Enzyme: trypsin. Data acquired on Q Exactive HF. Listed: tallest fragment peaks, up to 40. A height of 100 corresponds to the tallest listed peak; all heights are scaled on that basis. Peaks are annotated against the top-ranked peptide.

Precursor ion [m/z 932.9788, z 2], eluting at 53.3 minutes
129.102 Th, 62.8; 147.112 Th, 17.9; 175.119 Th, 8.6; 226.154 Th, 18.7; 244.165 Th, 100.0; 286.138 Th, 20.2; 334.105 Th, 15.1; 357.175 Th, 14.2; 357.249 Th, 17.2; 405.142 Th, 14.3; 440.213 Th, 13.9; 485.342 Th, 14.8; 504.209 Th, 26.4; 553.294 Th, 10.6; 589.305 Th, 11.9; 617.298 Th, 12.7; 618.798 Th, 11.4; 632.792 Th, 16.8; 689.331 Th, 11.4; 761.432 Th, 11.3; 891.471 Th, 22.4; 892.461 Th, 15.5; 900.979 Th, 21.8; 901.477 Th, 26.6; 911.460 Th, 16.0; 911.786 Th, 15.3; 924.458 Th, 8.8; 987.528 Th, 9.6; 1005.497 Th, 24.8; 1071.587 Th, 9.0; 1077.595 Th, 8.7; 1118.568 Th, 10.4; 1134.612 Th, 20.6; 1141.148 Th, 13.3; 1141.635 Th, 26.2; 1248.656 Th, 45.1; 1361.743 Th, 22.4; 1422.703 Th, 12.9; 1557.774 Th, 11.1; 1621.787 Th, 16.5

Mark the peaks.
244.17 y2, 129.10 y1-H2O, 1248.66 y12, 901.48 prec-CH4SO++ M+1, 504.21 b5, 1361.74 y13, 900.98 prec-CH4SO++, 1134.61 y11, 286.14 b3, 226.15 y2-H2O, 147.11 y1, 357.25 y3, 1621.79 b16, 334.11 internal DAM(ox), 485.34 y4, 405.14 internal ADAM(ox), 357.18 b4, 440.21 b5-CH4SO, 617.30 b6, 553.29 b6-CH4SO, 924.46 prec-NH3++, 1077.60 y10

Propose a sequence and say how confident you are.
  VADAM(ox)INGGDSFSVKIPK | 99%

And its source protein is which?
Apolipophorins (100120378, A0A7M7G5E8), residues 3058 to 3075.

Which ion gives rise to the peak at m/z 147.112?
For m/z 147.112, the assignment is y1: the last residue (K), charge 1+.

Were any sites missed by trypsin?
Uncut after K15; total 1.